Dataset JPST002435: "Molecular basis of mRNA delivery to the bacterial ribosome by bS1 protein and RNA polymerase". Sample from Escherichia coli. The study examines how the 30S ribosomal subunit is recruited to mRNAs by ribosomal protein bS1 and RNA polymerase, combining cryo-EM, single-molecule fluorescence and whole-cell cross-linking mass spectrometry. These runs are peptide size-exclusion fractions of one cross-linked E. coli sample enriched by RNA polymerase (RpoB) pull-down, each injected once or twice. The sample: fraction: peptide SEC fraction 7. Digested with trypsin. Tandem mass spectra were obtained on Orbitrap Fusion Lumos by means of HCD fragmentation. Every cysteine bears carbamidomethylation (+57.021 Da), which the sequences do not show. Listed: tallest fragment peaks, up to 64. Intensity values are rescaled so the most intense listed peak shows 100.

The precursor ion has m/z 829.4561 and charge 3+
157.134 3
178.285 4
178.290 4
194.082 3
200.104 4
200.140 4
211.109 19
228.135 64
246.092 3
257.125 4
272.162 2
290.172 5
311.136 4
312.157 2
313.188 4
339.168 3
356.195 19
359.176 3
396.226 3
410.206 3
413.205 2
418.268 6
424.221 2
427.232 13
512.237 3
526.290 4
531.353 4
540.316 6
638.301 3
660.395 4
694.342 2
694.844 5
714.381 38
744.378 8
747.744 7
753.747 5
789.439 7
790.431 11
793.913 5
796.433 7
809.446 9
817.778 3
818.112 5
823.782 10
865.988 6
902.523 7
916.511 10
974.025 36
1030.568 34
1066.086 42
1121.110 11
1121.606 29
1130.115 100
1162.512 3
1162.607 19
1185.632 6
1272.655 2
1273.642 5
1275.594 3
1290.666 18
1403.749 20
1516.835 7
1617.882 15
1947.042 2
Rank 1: VQQAIDTITLLQMEIEELKE[Methyl]K - 0.90
Mods: methylation on E20; Molecular formula: C109H188N26O37S; Precursor mass error: +4.6 ppm; Backbone bonds with an ion: 18 of 20; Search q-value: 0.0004; Source protein: Cell division protein ZapB (zapB, P0AF38); Protein positions: 15-35; Organism: Escherichia coli; Measured neutral mass: 2485.346 Da; Stretches of unproven order: M13-E14, E20-K21
Matched peaks: 200.104 -> int. QA | 200.140 -> a2 | 211.109 -> b2-NH3 | 228.135 -> b2 | 257.125 -> int. QQ | 272.162 -> y2-H2O | 290.172 -> y2 | 313.188 -> int. QAI | 339.168 -> b3-NH3 | 356.195 -> b3 | 410.206 -> b4-NH3 | 418.268 -> y3 | 427.232 -> b4 | 531.353 -> y4 | 540.316 -> b5 | 660.395 -> y5 | 753.747 -> y19+++ | 789.439 -> y6 | 796.433 -> y20+++ | 809.446 -> y13++ | 823.782 -> prec-NH3+++ | 865.988 -> y14++ | 902.523 -> y7 | 916.511 -> y15++ | 974.025 -> y16++ | 1030.568 -> y17++ | 1066.086 -> y18++ | 1121.110 -> y19-H2O++ | 1121.606 -> y19-NH3++ | 1130.115 -> y19++ | 1162.607 -> y9 | 1185.632 -> y20-NH3++ | 1272.655 -> y10-H2O | 1273.642 -> y10-NH3 | 1290.666 -> y10 | 1403.749 -> y11 | 1516.835 -> y12 | 1617.882 -> y13 | 1947.042 -> y16